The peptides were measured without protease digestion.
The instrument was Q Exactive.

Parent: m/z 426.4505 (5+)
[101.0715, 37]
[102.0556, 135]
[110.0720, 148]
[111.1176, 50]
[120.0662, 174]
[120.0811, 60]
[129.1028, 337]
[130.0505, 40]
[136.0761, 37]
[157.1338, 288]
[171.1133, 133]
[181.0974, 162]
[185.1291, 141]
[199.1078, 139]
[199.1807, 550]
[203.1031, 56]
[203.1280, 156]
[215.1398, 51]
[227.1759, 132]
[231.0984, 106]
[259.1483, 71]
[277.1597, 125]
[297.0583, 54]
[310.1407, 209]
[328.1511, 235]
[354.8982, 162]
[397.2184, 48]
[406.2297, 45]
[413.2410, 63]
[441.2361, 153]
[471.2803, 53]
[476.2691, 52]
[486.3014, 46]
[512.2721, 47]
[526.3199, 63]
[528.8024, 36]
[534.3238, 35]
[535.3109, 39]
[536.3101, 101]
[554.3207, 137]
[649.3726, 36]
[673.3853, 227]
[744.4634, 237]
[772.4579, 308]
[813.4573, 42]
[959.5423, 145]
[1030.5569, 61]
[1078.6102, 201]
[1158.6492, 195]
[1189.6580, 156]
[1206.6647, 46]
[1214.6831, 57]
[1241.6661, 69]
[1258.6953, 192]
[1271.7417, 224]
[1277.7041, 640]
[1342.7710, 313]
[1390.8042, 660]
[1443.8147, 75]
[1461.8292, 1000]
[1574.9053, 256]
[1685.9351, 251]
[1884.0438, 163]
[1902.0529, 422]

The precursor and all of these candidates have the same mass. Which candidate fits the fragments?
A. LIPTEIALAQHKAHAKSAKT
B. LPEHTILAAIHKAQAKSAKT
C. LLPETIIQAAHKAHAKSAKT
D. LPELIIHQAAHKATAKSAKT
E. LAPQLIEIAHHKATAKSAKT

Candidate A. Count the b and y ions that match: 14 for A, 5 for B, 11 for C, 4 for D and 4 for E.

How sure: 99%
Peak labels: 101.0715 -> Imm-Q, 102.0556 -> y1-H2O, 110.0720 -> Imm-H, 120.0662 -> y1, 157.1338 -> int(IA-CO), 171.1133 -> int(PT-CO), 181.0974 -> int(PT-H2O), 185.1291 -> int(IA), 199.1078 -> int(PT), 199.1807 -> a2, 203.1031 -> int(TE-CO), 227.1759 -> b2, 231.0984 -> int(TE), 310.1407 -> int(PTE-H2O), 328.1511 -> int(PTE), 406.2297 -> y4, 441.2361 -> int(IPTE), 471.2803 -> y9^2+, 512.2721 -> int(PTEIA), 526.3199 -> a5, 534.3238 -> y5, 536.3101 -> b5-H2O, 554.3207 -> b5, 813.4573 -> y8, 1078.6102 -> y10, 1206.6647 -> y11, 1277.7041 -> y12, 1390.8042 -> y13, 1443.8147 -> y14-H2O, 1461.8292 -> y14, 1574.9053 -> y15, 1685.9351 -> y16-H2O, 1884.0438 -> y18-H2O, 1902.0529 -> y18